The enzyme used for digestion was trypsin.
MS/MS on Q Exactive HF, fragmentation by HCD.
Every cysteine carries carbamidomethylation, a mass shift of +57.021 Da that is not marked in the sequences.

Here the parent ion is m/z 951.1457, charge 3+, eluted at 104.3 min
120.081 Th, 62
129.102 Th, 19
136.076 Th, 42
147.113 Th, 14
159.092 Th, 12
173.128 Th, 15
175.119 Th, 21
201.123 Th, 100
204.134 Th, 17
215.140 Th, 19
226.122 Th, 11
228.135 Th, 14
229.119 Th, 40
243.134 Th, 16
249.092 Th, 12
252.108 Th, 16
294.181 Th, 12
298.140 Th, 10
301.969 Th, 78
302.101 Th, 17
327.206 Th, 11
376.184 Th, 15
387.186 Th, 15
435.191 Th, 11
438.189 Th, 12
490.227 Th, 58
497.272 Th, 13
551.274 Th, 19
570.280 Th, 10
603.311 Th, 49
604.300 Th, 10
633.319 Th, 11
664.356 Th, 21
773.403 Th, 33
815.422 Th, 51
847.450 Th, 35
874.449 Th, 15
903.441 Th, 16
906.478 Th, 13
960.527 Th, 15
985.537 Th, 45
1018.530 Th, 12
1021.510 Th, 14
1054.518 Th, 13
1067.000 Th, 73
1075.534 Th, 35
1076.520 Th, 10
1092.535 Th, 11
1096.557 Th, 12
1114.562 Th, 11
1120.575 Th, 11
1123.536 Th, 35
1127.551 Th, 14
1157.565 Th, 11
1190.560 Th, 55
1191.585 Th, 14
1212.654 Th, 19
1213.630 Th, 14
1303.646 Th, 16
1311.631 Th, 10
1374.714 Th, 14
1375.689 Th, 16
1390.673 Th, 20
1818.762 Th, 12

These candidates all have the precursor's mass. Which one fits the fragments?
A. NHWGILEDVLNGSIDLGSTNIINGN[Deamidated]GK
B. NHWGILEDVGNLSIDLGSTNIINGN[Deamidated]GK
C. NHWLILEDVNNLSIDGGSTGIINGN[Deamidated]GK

Final answer: C, NHWLILEDVNNLSIDGGSTGIINGN[Deamidated]GK. Matched b and y ion counts: 10 for A, 10 for B and 19 for C.

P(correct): 0.95
Labelled peaks: 147.113 is y1; 204.134 is y2; 376.184 is y4; 490.227 is y5; 603.311 is y6; 773.403 is y8; 874.449 is y9; 1018.530 is y11; 1075.534 is y12; 1190.560 is y13; 1303.646 is y14; 1390.673 is y15; 252.108 is b2; 438.189 is b3; 551.274 is b4; 664.356 is b5; 906.478 is b7; 1021.510 is b8; 1120.575 is b9; 129.102 is y1-H2O; 159.092 is Imm-W